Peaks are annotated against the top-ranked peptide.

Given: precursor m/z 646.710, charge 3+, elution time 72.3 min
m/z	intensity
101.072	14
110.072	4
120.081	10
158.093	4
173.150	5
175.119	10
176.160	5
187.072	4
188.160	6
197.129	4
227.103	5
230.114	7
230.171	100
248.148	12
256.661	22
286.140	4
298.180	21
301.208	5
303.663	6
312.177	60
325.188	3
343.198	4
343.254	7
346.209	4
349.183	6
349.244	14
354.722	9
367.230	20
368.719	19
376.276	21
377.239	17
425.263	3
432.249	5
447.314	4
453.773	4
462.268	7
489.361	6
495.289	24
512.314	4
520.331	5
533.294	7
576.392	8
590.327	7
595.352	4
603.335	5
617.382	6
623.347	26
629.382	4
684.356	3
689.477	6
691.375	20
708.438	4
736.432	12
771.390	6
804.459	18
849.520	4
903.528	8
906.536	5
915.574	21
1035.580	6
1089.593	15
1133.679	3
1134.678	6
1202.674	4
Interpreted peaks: 175.12 -> y1, 349.18 -> y3, 462.27 -> y4, 590.33 -> y5, 691.38 -> y6, 804.46 -> y7, 903.53 -> y8, 1089.59 -> y10, 1202.67 -> y11, 367.23 -> b1, 495.29 -> b2, 248.15 -> b2++, 623.35 -> b3, 312.18 -> b3++, 736.43 -> b4, 368.72 -> b4++, 849.52 -> b5, 425.26 -> b5++, 906.54 -> b6, 453.77 -> b6++, 1035.58 -> b7, 158.09 -> y1-NH3, 303.66 -> b3-NH3++, 595.35 -> a3, 708.44 -> a4, 187.07 -> int(GE), 230.11 -> int(TQ), 286.14 -> int(GEV), 325.19 -> int(LTQ-H2O), 343.20 -> int(LTQ), 101.07 -> imm Q, 110.07 -> imm H, 230.17 -> whole tag
Peptide: [+229.1629]-HQQLLGEVLTQLSSR
Probability: 90%
Next best: none
Chemical formula: C81[13C]4H145N24[15N]O26
Calculated monoisotopic mass: 1937.0897 Da
Matched intensity: 64%
Backbone bonds with an ion: 13 of 14
Protein match: Cullin-1 (Cul1, Q9WTX6)
Organism: Mus musculus
Neutral mass: 1937.108 Da
Likely also present: [+229.1629]-GYSFSLTTFSPSGK[+229.1629], charge 3, m/z 646.36; its peaks: 376.28 -> y1, 520.33 -> y3, 617.38 -> y4, 684.36 -> b4, 771.39 -> b5

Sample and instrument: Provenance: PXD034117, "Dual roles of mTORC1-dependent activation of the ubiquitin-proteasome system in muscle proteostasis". The sample originates from Mus musculus. Conditions of this sample: material: skeletal muscle. enzyme=trypsin. Acquired on Q Exactive HF.